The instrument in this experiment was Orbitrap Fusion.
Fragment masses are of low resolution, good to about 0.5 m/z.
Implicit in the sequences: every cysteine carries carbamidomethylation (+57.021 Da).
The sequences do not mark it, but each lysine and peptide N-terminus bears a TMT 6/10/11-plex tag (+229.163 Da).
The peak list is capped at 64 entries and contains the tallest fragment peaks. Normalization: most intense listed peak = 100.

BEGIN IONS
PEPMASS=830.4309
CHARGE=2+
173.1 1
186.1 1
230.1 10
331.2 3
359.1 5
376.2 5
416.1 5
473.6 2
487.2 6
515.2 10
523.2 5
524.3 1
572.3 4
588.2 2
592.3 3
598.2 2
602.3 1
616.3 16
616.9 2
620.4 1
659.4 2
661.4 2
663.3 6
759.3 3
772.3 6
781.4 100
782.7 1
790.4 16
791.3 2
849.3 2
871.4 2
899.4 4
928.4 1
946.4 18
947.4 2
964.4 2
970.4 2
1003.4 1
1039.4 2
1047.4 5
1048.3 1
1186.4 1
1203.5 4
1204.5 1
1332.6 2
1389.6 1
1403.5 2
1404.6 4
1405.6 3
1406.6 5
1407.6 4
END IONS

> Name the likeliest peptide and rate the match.
EGVTPWAS[Phospho]FK
Estimated probability: 99%
Lower-ranked matches: -

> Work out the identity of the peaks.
{"376.2": "y1", "523.2": "y2", "359.1": "b1", "416.1": "b2", "515.2": "b3", "616.3": "b4", "899.4": "b6", "970.4": "b7", "592.3": "y3-H3PO4", "663.3": "y4-H3PO4", "849.3": "y5-H3PO4", "946.4": "y6-H3PO4", "1047.4": "y7-H3PO4", "1203.5": "y9-H3PO4", "598.2": "b4-H2O", "1039.4": "b8-H3PO4", "1186.4": "b9-H3PO4", "331.2": "a1", "487.2": "a3", "588.2": "a4", "781.4": "p-H3PO4²⁺", "1048.3": "y7-H3PO4 13C", "1204.5": "y9-H3PO4 13C"}

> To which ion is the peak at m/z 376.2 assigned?
For m/z 376.2, the assignment is y1: the last residue (K), charge 1+.

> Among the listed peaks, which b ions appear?
b1, b2, b3, b4, b6 and b7.

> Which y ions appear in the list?
y1 and y2.